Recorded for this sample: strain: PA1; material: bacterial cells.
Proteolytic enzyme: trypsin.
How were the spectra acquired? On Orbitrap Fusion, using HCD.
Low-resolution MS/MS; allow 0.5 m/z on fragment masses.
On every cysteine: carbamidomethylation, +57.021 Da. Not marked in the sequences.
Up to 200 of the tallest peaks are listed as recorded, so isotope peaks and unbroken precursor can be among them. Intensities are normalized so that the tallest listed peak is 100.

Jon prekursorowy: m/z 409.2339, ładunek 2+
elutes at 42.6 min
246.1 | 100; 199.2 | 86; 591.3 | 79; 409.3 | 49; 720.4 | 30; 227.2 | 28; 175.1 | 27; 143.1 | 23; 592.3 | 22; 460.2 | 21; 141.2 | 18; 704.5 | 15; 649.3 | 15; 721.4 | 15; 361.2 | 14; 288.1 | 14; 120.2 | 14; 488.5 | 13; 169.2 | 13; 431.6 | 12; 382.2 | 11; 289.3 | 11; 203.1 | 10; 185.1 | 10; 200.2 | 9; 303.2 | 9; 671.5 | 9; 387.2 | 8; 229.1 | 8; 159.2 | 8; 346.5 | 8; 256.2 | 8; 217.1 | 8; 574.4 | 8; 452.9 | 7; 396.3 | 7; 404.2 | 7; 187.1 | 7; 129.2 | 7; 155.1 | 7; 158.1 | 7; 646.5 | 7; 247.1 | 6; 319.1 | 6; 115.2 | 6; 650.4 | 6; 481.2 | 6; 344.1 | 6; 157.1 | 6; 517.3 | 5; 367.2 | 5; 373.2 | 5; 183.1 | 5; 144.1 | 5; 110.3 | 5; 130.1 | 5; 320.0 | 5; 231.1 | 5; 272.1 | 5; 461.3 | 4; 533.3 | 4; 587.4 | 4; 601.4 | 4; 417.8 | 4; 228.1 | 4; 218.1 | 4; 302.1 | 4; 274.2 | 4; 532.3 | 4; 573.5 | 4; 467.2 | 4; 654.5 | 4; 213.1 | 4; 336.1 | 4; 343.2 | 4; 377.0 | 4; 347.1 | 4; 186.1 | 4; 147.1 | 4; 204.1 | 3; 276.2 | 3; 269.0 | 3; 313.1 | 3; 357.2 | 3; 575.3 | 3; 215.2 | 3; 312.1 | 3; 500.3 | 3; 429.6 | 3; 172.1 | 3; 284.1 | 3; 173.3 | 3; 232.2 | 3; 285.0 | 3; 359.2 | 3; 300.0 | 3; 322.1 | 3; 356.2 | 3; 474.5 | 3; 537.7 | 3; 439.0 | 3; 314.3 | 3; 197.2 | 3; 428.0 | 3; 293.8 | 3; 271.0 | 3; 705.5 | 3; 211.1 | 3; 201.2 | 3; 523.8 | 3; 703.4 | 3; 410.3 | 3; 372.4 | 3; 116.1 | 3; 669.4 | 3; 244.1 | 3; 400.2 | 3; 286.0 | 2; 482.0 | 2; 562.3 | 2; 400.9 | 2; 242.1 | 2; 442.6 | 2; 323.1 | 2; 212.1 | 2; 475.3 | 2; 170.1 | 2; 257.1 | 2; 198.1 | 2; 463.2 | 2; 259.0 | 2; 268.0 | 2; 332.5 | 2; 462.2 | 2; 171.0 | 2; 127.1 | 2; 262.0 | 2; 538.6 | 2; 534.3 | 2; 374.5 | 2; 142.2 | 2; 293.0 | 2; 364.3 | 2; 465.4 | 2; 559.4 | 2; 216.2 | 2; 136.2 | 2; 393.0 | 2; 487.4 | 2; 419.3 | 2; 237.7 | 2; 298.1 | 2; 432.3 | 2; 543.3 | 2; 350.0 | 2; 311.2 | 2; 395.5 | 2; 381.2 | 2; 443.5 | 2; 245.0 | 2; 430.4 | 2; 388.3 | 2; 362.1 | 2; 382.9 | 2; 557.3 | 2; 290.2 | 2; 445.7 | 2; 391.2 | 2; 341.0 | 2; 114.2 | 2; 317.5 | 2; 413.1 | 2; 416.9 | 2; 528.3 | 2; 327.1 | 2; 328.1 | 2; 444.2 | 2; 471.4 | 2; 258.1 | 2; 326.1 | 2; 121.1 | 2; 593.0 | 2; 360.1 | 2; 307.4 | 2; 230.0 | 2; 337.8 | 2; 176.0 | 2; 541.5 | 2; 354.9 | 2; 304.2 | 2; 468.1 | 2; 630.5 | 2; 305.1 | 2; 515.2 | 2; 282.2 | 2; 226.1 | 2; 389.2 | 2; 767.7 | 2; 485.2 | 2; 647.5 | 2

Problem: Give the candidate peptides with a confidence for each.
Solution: LLMVDAR - near certain

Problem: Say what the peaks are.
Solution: 175.1 is y1 +R, 246.1 is y2 +A, 361.2 is y3 +D, 460.2 is y4 +V, 591.3 is y5 +M, 704.5 is y6 +L, 227.2 is b2 +LL, 229.1 is y2-NH3, 199.2 is a2, 362.1 is y3 iso1, 461.3 is y4 iso1, 592.3 is y5 iso1, 705.5 is y6 iso1

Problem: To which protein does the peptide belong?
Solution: Molybdopterin-synthase adenylyltransferase (BK022_23355, A0A1S1NVW4), residues 233 to 239 (other genes whose proteins hold it: 1).